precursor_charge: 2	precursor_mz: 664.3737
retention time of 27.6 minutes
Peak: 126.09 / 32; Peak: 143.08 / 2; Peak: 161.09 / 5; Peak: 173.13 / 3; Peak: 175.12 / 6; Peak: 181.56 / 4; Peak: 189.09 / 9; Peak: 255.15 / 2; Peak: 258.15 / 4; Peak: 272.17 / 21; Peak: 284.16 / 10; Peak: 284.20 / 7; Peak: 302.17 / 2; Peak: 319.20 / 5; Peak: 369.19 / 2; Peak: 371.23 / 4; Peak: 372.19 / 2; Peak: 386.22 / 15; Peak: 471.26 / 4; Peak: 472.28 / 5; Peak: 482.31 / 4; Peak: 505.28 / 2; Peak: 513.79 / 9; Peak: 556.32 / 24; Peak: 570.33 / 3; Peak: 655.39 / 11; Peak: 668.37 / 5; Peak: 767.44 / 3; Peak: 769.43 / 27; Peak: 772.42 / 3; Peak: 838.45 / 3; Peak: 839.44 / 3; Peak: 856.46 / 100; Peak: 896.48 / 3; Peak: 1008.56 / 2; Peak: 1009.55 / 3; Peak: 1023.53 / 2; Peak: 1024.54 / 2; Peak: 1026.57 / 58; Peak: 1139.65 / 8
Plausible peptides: {"TSIK[Acetyl]SNVK[Acetyl]NPR": "90%"}
Chemical formula: C56H98N18O19
Precursor error: +5.5 ppm
Explained intensity: 92%
Bond coverage: 9 of 10
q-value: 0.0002
Protein match: Tricalbin-3 (TCB3, Q03640)
Species: Saccharomyces cerevisiae
Observed mass: 1326.733 Da
Labelled peaks:
  856.46 y7+
  1026.57 y8+
  126.09 imm K(ac)-NH3
  769.43 y6+
  556.32 y4+
  272.17 y2+
  386.22 y3+
  655.39 y5+
  284.16 b3-H2O+
  513.79 y8++
  189.09 b2+
  1139.65 y9+
  284.20 int(IK[Acetyl])
  175.12 y1+
  161.09 a2+
  472.28 b4+
  371.23 int(SIK[Acetyl])
  258.15 int(K[Acetyl]S)
  471.26 int(K[Acetyl]SNV)
  1009.55 y8-NH3+
  570.33 y9++
  838.45 y7-H2O+
  839.44 y7-NH3+
  772.42 b7+
  302.17 b3+
  255.15 y2-NH3+
  372.19 int(K[Acetyl]SN)
  505.28 y8-NH3++
  1008.56 y8-H2O+
  369.19 y3-NH3+

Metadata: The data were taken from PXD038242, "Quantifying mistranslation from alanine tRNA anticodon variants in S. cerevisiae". Organism: Saccharomyces cerevisiae. Experimental condition: material: cells; medium: medium lacking leucine and uracil. Proteolytic enzyme: trypsin. Tandem mass spectra were obtained on Orbitrap Eclipse by means of HCD fragmentation.